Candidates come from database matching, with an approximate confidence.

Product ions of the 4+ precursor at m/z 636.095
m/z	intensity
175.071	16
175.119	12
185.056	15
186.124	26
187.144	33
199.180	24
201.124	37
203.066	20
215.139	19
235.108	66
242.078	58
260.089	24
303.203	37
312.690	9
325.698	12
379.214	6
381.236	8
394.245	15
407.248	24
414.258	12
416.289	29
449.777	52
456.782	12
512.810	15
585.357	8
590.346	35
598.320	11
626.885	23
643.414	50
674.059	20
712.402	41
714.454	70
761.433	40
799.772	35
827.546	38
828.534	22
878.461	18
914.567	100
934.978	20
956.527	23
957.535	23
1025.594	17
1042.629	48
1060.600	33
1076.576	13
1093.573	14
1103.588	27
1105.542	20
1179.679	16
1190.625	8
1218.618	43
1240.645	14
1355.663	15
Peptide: GSDFDCELRLLIHQSLAGGIIGVK 99%
PTMs: none
Bond coverage: 12 of 23
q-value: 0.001
Species: Mus musculus
Neutral mass: 2540.351 Da
Residues whose order the peaks leave open: G1-S2, C6-I12, G18-I20, G22-K24
Fragment annotation: 914.567 y10; 714.454 y8; 242.078 b3-H2O; 643.414 y7; 1042.629 y11; 712.402 y20^3+; 761.433 y21^3+; 827.546 y9; 201.124 internal SL; 303.203 y3; 590.346 y12^2+; 799.772 y22^3+; 416.289 y4; 260.089 b3; 674.059 y19^3+; 203.066 internal SD; 1025.594 y11-NH3; 175.071 internal SD-CO; 1179.679 y12; 185.056 internal SD-H2O; 512.810 y11-H2O^2+; 1190.625 y22-NH3^2+

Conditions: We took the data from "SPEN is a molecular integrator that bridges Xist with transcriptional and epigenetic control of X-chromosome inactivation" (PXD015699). Biological source: Mus musculus. The sample: material: nuclear extract; extract: GFP-trap immunoprecipitate. The digesting enzyme was trypsin. Spectra from Q Exactive HF-X, fragmentation method HCD.